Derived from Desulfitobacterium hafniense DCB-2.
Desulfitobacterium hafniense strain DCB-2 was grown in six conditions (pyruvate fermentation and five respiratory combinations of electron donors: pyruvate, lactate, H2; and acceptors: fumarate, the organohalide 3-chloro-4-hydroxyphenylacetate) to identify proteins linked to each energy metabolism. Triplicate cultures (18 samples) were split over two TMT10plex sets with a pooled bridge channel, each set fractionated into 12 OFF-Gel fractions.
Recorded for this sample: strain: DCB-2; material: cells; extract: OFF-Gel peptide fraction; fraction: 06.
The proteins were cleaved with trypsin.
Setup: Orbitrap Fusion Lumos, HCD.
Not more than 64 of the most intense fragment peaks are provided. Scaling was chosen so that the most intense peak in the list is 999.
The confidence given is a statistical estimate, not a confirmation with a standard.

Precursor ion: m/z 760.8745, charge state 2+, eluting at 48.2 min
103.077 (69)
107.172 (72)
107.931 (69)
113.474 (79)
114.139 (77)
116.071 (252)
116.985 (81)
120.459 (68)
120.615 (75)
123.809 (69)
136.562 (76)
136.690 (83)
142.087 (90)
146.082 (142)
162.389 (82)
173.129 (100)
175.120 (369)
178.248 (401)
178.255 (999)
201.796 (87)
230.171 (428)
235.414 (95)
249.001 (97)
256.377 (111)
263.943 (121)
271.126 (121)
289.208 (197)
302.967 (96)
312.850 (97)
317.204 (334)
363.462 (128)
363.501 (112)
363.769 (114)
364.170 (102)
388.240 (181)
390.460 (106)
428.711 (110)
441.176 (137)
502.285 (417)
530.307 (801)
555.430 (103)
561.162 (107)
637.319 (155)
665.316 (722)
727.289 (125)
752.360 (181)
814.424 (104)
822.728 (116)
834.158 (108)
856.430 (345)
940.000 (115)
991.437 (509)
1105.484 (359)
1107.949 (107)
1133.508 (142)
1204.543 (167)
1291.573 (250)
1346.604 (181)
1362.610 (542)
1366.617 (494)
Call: [TMT6plex]-SANM[Dioxidation]PNDNIQR
Chance of being right: 90%
Modified residues: a TMT 6/10/11-plex tag on the N-terminus and dioxidation on M4; Monoisotopic mass: 1519.7252 Da; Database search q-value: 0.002; Species: Desulfitobacterium hafniense; Observed mass: 1519.734 Da; Stretches of unproven order: P5-D7, I9-Q10
What each peak is: 175.120 = y1 | 230.171 = intact tag | 289.208 = a1 | 317.204 = b1 | 388.240 = b2 | 441.176 = internal PNDN | 502.285 = b3 | 530.307 = y4 | 637.319 = a4 | 665.316 = b4 | 752.360 = p-NH3++ | 856.430 = y7 | 991.437 = b7 | 1105.484 = b8 | 1133.508 = y9 | 1204.543 = y10